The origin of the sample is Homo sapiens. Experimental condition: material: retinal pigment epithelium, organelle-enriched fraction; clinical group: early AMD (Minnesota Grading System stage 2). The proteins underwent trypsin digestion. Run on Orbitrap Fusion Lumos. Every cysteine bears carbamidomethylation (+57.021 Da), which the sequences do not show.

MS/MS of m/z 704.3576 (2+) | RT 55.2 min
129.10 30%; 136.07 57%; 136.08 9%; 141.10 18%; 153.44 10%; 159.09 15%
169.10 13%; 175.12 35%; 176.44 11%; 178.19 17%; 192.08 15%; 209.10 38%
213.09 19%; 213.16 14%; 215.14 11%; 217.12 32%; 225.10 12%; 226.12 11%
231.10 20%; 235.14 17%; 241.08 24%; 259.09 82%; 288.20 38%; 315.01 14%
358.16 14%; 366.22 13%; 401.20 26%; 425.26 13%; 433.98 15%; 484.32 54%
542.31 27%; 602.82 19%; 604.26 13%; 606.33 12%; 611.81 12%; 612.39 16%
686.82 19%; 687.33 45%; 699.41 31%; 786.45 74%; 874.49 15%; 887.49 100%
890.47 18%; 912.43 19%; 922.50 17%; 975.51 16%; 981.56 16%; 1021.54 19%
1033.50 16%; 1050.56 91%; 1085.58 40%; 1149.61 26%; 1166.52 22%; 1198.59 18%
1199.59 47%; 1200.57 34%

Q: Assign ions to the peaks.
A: {"484.32": "y4+", "612.39": "y5+ +Q", "699.41": "y6+ +S", "786.45": "y7+ +S", "887.49": "y8+ +T", "1050.56": "y9+ +Y", "1149.61": "y10+ +V", "259.09": "b2+ +EE", "358.16": "b3+ +V", "241.08": "b2-H2O+", "604.26": "b5-H2O+", "231.10": "a2+", "226.12": "int. QP", "136.07": "immonium Y"}

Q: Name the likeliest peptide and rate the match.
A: EEVYTSSQPLRV
ID confidence: 0.99

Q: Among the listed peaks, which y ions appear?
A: y4, y5, y6, y7, y8, y9 and y10.

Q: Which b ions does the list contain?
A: b2 and b3.

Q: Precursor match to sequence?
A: Expected m/z 704.3594; deviation -2.5 ppm.